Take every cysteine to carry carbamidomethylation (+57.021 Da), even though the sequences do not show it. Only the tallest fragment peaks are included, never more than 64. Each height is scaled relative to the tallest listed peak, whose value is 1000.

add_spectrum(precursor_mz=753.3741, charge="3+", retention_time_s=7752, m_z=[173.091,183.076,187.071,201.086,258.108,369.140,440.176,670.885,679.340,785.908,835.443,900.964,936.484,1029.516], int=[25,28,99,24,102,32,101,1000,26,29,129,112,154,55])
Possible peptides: {"EAGEAMVDDPRVPLVSATGSTR": 0.90}
Modifications: none
Chemical formula: C93H156N28O35S
Matched intensity: 100%
Bond coverage: 8 of 21
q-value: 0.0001
Taxon: Pseudomonas putida
Precursor neutral mass: 2257.100 Da
What each peak is: a2 at 173.09 | b2-H2O at 183.08 | int(GE) at 187.07 | b2 at 201.09 | b3 at 258.11 | b4-H2O at 369.14 | b5-H2O at 440.18 | y13++ at 670.89 | y7 at 679.34 | y15++ at 785.91 | y16++ at 835.44 | y17++ at 900.96 | y18++ at 936.48 | y20++ at 1029.52

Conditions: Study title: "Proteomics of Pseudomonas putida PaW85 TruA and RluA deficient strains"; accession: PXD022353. Sample source (organism): Pseudomonas putida KT2440. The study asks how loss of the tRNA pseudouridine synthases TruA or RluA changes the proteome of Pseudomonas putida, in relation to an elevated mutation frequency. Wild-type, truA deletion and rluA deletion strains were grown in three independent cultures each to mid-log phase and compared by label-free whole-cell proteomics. The sample: strain: PaW85 (KT2440 isogenic); material: whole cells; genotype: truA deletion; medium: M9 glucose + casamino acids; time: mid-log phase. Protease: trypsin. The experiment used LTQ Orbitrap XL as its mass spectrometer.